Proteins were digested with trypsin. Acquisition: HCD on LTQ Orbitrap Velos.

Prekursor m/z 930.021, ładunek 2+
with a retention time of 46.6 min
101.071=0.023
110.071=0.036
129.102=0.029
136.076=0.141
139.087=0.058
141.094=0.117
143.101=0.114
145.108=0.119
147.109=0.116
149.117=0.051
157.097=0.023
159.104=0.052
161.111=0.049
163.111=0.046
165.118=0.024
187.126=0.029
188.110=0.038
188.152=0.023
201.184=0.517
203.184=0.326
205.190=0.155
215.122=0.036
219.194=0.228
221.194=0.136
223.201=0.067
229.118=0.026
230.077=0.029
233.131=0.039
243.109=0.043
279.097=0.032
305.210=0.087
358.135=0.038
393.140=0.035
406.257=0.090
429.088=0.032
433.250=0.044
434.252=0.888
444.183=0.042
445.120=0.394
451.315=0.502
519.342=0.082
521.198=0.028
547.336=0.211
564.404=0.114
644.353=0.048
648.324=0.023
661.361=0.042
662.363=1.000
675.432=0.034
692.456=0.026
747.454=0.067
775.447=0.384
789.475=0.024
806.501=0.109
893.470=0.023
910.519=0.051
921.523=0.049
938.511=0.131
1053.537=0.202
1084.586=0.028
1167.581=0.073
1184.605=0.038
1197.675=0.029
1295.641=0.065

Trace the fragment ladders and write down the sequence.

Precursor record: m/z 930.021 | charge 2+ | neutral mass 1858.027 Da.

With water plus a proton (19.018) as the starting point, the y ladder from the C-terminus reads:
y1 451.315: +432.297 = K(+304.21)
y2 564.404: +113.089 = L/I
y3 692.456: +128.052 = Q
y4 806.501: +114.045 = N
y5 921.523: +115.022 = D
y6 1084.586: +163.063 = Y
y7 1197.675: +113.089 = L/I
Between the last y ion and the whole peptide (MH+): 661.36 = residues not identified by this step

b ladder (N-terminus first), start = proton (1.007):
b1 434.252: +433.245 = E with the terminal +304.21
b2 547.336: +113.084 = L/I
b3 662.363: +115.027 = D
b4 775.447: +113.084 = L/I
b5 938.511: +163.064 = Y
b6 1053.537: +115.026 = D
b7 1167.581: +114.044 = N
b8 1295.641: +128.060 = Q
Subtracting water and the last b ion from MH+: 545.38 = a gap that fits K(+304.21) + L/I (order open)

Peptide matched to the spectrum: [iTRAQ8plex]-ELDLYDNQIK[iTRAQ8plex], computed mass 1858.030 Da. The masses do not tell L from I, so that choice is not read from the ladders.

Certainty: 99%
Explained peaks: b3 = 662.363; b1 = 434.252; y1 = 451.315; b4 = 775.447; b2 = 547.336; b6 = 1053.537; immonium Y = 136.076; b5 = 938.511; y2 = 564.404; y4 = 806.501; a1 = 406.257; whole tag = 305.210; a2 = 519.342; b7 = 1167.581; a4 = 747.454; b8 = 1295.641; a5 = 910.519; y5 = 921.523; b3-H2O = 644.353; internal NQ = 243.109; internal DNQ = 358.135; internal YDN = 393.140; y3-NH3 = 675.432; internal YD = 279.097; internal DN = 230.077; y7 = 1197.675; y6 = 1084.586; internal YDNQ = 521.198; internal LD = 229.118; y3 = 692.456; y4-NH3 = 789.475; immonium Q = 101.071